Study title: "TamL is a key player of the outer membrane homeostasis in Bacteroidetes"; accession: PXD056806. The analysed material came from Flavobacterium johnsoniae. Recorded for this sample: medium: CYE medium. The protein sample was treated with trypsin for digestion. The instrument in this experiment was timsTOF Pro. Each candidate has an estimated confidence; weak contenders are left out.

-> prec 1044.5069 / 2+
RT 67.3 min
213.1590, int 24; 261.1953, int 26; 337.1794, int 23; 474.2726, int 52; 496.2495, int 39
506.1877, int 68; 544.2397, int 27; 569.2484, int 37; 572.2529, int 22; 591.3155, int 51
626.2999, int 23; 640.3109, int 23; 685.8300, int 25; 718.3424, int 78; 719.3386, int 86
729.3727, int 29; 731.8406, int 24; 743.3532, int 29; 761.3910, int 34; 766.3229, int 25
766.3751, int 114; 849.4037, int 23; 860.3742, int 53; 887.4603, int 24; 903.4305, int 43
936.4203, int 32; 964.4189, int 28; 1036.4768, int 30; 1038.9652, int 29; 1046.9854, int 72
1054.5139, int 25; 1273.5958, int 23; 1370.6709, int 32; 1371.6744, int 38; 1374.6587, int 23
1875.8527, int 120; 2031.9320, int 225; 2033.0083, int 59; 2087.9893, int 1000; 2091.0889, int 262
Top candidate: IVFNEDPGSISYNDYNLK - strong
PTMs: none
Mass error: +6.9 ppm
Explained intensity: 52%
Bonds covered: 6 of 17
Source protein: WavE lipopolysaccharide synthesis (Fjoh_0346, A5FN41)
Protein positions: 63-80
Protein's organism: Flavobacterium johnsoniae
Order not fixed by the main ion series: I1-V2, F3-N4, G8-Y12, N13-K18
Matched peaks: y6 at 766.3751, y11 at 1273.5958, y12 at 1370.6709, y12++ at 685.8300, y13++ at 743.3532, y16 at 1875.8527, b2 at 213.1590, b4 at 474.2726, b6 at 718.3424, b10-H2O at 1054.5139, p at 2087.9893, y12 M+1 at 1371.6744